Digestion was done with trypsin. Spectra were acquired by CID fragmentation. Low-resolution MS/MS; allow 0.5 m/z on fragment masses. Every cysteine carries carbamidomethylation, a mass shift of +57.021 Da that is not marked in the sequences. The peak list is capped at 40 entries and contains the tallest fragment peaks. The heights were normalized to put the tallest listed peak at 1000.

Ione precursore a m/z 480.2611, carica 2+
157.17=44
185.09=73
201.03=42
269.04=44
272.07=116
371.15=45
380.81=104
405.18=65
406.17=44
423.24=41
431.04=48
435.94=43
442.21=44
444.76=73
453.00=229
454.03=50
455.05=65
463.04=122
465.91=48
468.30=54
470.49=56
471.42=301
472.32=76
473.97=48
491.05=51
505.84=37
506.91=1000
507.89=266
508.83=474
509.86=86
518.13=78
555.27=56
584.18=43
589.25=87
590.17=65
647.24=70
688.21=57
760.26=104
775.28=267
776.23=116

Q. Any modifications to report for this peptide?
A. Nope.

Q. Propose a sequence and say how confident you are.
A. ALGEALTER [near certain]

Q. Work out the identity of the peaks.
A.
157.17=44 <?>
185.09=73 <b2>
201.03=42 <?>
269.04=44 <?>
272.07=116 <?>
371.15=45 <b4>
380.81=104 <?>
405.18=65 <y3>
406.17=44 <?>
423.24=41 <?>
431.04=48 <?>
435.94=43 <?>
442.21=44 <b5>
444.76=73 <y8^2>
453.00=229 <?>
454.03=50 <?>
455.05=65 <?>
463.04=122 <?>
465.91=48 <?>
468.30=54 <?>
470.49=56 <?>
471.42=301 <precursor-H2O^2>
472.32=76 <?>
473.97=48 <?>
491.05=51 <?>
505.84=37 <?>
506.91=1000 <?>
507.89=266 <?>
508.83=474 <?>
509.86=86 <?>
518.13=78 <?>
555.27=56 <b6>
584.18=43 <?>
589.25=87 <y5>
590.17=65 <?>
647.24=70 <?>
688.21=57 <?>
760.26=104 <?>
775.28=267 <y7>
776.23=116 <y7 iso1>

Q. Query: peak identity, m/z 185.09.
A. The identity of the m/z 185.09 peak is b2: the first 2 residues (AL), charge 1+.